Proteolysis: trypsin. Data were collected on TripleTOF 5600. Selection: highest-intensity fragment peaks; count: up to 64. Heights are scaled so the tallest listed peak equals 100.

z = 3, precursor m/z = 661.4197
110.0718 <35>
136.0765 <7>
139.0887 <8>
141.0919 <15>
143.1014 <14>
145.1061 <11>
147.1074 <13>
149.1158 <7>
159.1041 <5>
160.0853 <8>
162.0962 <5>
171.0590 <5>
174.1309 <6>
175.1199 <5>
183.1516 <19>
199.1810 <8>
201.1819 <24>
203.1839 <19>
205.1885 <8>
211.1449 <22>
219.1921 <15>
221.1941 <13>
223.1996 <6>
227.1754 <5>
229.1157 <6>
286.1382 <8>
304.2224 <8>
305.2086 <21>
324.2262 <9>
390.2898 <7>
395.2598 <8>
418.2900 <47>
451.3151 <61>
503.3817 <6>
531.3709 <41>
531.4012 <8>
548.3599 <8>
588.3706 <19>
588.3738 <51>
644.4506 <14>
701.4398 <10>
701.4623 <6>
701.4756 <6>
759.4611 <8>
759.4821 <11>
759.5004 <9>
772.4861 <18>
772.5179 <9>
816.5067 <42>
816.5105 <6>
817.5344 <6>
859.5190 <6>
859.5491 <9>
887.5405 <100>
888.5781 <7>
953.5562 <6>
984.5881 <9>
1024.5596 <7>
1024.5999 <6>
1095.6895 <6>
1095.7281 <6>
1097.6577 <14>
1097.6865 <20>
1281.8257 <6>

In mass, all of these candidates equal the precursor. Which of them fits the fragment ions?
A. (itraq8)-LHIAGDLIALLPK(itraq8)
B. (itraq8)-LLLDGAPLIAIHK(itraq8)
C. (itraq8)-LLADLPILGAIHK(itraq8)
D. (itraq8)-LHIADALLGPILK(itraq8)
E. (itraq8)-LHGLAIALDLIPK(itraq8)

B, that is, (itraq8)-LLLDGAPLIAIHK(itraq8).

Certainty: very high
Interpreted peaks: 451.3151 y1, 588.3738 y2, 701.4623 y3, 772.4861 y4, 1095.7281 y7, 548.3599 y7(2+), 418.2900 b1, 531.3709 b2, 644.4506 b3, 759.5004 b4, 816.5105 b5, 887.5405 b6, 984.5881 b7, 1097.6865 b8, 1281.8257 b10, 503.3817 a2, 859.5491 a6, 199.1810 int LL-CO, 211.1449 int PL, 227.1754 int LL, 229.1157 int LD, 286.1382 int LDG, 324.2262 int PLI, 395.2598 int APLI, 110.0718 Imm-H, 305.2086 whole tag